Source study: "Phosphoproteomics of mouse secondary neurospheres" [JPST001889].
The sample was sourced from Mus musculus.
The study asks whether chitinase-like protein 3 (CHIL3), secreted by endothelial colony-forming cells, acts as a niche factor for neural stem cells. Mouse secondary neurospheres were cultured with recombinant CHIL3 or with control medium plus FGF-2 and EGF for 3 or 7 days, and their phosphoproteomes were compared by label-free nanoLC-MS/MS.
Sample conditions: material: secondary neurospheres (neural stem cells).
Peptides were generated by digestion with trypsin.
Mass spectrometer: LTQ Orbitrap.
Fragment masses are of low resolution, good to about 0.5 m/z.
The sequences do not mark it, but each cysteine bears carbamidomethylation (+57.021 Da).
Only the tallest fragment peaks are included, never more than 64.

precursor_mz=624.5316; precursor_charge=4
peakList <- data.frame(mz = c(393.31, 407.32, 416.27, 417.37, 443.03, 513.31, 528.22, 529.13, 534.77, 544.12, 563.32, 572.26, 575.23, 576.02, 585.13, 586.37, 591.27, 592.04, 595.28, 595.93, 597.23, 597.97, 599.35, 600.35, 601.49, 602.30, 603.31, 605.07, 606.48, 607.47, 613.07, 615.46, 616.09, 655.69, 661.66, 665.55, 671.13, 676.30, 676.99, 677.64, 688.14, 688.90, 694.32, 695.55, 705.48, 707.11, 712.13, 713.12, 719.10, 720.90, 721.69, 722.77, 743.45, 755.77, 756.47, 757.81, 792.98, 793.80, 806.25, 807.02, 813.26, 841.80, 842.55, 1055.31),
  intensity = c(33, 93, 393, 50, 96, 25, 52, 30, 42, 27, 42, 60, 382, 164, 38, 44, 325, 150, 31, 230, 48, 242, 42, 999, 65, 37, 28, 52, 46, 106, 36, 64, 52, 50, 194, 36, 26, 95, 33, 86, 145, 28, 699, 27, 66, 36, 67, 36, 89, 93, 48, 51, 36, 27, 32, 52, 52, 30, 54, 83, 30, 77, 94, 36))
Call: GRSDPYHATTGPLSPSKDCGS[Phospho]PK
Confidence in the match: high, 90%
Runners-up: GRSDPYHATTGPLSPS[Phospho]KDCGSPK - very low, 5%
Localization is not certain.
PTMs: phosphorylation on S21
Elemental formula: C101H160N31O39PS
Calculated mass: 2494.0948 Da
Share of listed intensity explained: 46%
Backbone bonds with an ion: 8 of 22
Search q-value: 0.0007
From protein: Gap junction alpha-1 protein (Gja1, P23242)
Residues whose order the peaks leave open: G1-D4, G11-L13, P15-K23
What each peak is for the first candidate:
600.35 precursor-98(4+)
694.32 y19(3+)
416.27 b4
661.66 y18(3+) or y19-98(3+)
607.47 y17(3+)
443.03 b8(2+)
676.30 b6
407.32 b7(2+)
720.90 b14(2+)
677.64 b13(2+)
705.48 y13(2+)
417.37 b4 isotope
1055.31 y9
513.31 b5